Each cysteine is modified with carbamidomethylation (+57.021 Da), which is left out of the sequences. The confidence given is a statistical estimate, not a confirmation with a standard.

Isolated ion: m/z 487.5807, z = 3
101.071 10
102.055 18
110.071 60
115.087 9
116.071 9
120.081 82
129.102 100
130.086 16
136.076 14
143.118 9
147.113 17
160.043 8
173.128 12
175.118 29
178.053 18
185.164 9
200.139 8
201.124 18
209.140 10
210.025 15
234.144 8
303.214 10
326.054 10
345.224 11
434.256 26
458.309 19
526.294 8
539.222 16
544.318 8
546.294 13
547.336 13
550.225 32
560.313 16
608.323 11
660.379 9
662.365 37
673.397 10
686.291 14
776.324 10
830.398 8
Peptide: NSHAEFLDIMKR (prob. 0.99)
Modifications: none
Molecular formula: C63H101N19O19S
Calculated mass: 1459.7242 Da
Mass error: -2.7 ppm
Explained intensity: 40%
Bonds covered: 7 of 11
Species: Homo sapiens
Fragment annotation: y1 (175.118), y2 (303.214), y3 (434.256), y4 (547.336), y5 (662.365), b5 (539.222), b6 (686.291), Imm-E (102.055), Imm-H (110.071), Imm-F (120.081)

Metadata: Organisms in this study: Homo sapiens and Mus musculus. Cleavage enzyme: trypsin. For these measurements the instrument was Q Exactive.